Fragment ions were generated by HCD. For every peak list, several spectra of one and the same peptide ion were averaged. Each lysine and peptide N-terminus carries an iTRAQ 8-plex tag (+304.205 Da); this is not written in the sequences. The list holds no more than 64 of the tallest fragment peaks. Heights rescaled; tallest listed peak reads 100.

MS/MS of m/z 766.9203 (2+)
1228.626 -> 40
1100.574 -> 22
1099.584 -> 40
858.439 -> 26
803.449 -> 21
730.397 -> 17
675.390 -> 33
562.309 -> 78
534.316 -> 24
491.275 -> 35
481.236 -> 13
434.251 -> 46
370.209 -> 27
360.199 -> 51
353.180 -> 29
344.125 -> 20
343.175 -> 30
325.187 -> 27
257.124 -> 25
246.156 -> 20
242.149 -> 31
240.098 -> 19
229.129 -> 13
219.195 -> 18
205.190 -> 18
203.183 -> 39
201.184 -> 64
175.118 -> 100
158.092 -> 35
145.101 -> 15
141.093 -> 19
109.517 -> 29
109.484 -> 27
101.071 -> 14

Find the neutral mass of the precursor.
Taking the proton mass 1.00728 off the m/z and then multiplying by 2 gives 1531.826 Da.

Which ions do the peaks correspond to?
y1 175.118, y2 246.156, y3 360.199, y7 858.439, y10 1099.584, b1 434.251, b2 491.275, b3 562.309, b4 675.390, b5 803.449, y1-NH3 158.092, y2-NH3 229.129, y3-NH3 343.175, a3 534.316, internal IQ 242.149, internal QQ 257.124, internal IQQ 370.209, imm(Q) 101.071, y10 isotope 1100.574

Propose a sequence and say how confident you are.
EGAIQQLENAR
Estimated confidence: 0.99

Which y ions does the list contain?
y1, y2, y3, y7 and y10.